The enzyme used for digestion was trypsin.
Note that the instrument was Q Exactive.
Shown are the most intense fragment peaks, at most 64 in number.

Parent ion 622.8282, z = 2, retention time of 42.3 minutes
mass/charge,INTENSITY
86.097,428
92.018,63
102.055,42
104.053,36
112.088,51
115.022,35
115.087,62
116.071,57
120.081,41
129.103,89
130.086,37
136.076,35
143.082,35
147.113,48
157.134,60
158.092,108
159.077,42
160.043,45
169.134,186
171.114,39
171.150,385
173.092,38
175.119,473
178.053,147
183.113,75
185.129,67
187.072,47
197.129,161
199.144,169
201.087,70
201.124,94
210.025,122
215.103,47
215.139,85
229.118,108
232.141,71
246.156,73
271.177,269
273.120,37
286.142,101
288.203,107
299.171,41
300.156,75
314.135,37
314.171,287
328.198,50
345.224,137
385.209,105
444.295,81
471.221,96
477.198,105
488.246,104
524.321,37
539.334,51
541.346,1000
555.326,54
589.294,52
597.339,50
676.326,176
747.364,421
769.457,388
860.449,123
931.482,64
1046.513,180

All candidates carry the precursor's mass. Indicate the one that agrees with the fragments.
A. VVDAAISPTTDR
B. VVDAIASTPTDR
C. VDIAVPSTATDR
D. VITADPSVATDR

B
Matched b and y ions by option: 9 for A, 11 for B, 3 for C and 1 for D.

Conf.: very high
Explained peaks: 86.097 immonium L/I | 112.088 immonium R-NH3 | 157.134 int AI-CO | 158.092 y1-NH3 | 159.077 int AS | 171.150 a2 | 175.119 y1 | 185.129 int AI | 187.072 int DA | 199.144 b2 | 215.103 int VD | 273.120 y2-NH3 | 286.142 int VDA | 300.156 int DAI | 314.135 int PTD | 314.171 b3 | 385.209 b4 | 471.221 y4-NH3 | 488.246 y4 | 589.294 y5 | 676.326 y6 | 747.364 y7 | 860.449 y8 | 931.482 y9 | 1046.513 y10